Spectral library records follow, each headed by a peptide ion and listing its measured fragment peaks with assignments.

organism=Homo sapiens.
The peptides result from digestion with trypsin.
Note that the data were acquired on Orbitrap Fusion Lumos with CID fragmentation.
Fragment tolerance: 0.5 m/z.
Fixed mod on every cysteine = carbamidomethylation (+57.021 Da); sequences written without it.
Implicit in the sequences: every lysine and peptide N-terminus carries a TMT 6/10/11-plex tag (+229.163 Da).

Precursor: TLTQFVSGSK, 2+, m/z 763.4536
230.18 8
287.24 4
331.29 11 b1
376.31 23 y1
377.21 5 y1 iso1
416.35 4 a2
444.35 12 b2
463.26 4 y2
474.38 5
475.35 8
504.39 4
507.40 14
520.41 16 y3
527.52 4 b3-H2O
545.44 13 b3
589.41 4
606.33 7
607.42 36 y4
608.37 3 y4 iso1
645.45 4 a4
655.34 7 b4-H2O
673.50 19 b4
678.47 8
686.60 3
699.48 3
706.55 23 y5
709.95 32
717.57 9
722.36 3
727.35 6
730.74 22
731.54 100
732.58 6
737.43 6
739.49 39
740.48 3
741.52 17
742.49 18
745.55 17
746.77 6
747.60 4
748.56 4
754.63 38 parent-H2O²⁺
792.60 4 a5
820.56 21 b5
853.57 24 y6
919.58 28 b6
920.58 14 b6 iso1
921.55 5
964.62 4 y7-NH3
981.61 14 y7
1006.62 11 b7
1051.63 4
1082.68 23 y8
1124.62 5
1150.73 10 b9
1168.73 4
1195.74 15 y9
1296.83 12
1367.84 19
1368.82 21
1369.82 9
1370.83 16
1371.84 16
Match confidence: 0.99

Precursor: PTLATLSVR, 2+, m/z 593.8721
175.16 11 y1
230.17 40
257.14 7 y2-NH3
284.16 5
344.27 14 y3-NH3
348.28 6
355.08 11
356.11 16
361.25 5 y3
376.34 11
377.41 5
384.31 5
404.75 7
428.31 18 b2
439.30 12
442.40 4
448.34 14
457.33 10 y4-NH3
474.56 13 y4
477.88 7
484.01 5
497.28 5
504.38 7
513.40 9 a3
523.40 6 b3-H2O
527.43 5
541.45 36 b3
561.63 7
562.90 11
563.84 5
570.02 12
570.88 6
571.91 84
572.84 15
573.90 9
575.43 15 y5
576.05 13
577.44 7
578.88 11
581.83 7
584.94 90 parent-H2O²⁺
588.01 5
612.43 32 b4
646.46 37 y6
669.47 5
695.43 13 b5-H2O
713.57 42 b5
759.59 25 y7
808.59 19 b6-H2O
811.71 6
826.65 41 b6
860.58 21 y8
895.66 36 b7-H2O
913.67 49 b7
957.65 100
958.68 6
994.73 46 b8-H2O
1011.68 7
1012.71 11 b8
1028.69 59
1029.72 69
1030.71 30
1031.66 41
1032.69 52
Match confidence: 0.99

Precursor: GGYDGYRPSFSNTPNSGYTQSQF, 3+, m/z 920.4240
381.19 4 y3
445.21 2
499.98 23 b7²⁺
591.76 2 b9²⁺
592.38 2
610.30 7 y5
611.31 3 y5 iso1
622.42 3 b4
651.56 3
652.59 2
665.68 23 b10²⁺
709.19 10 b11²⁺
711.70 3
766.25 29 b12²⁺
773.33 2 y6
788.15 4
794.24 3
807.58 3
816.81 100 b13²⁺
822.99 8
830.42 3 y7
842.43 4 b6
843.45 2 b6 iso1
848.01 2
853.92 12
859.95 23
865.96 7
889.00 6
899.67 4
903.07 5
909.13 11
946.62 2
959.88 5
963.52 4
964.55 2
965.87 13 b16²⁺
966.66 2
993.95 3 b17²⁺
994.57 5
1066.81 4
1067.56 3
1075.93 57 b18²⁺
1076.64 9
1111.51 2 y10-NH3
1112.55 2 y10-NH3 iso1
1117.72 3
1126.48 16 b19²⁺
1127.23 2 y20²⁺
1128.60 22 y10
1129.61 17 y10 iso1
1180.69 3
1181.76 9
1189.99 6 b20²⁺
1190.67 39
1225.15 6
1229.62 4 y11
1230.56 6
1234.11 16
1298.10 3
1430.67 3 y13
1431.66 5
1744.81 2
1761.84 2 y16
1762.74 5
Match confidence: 0.99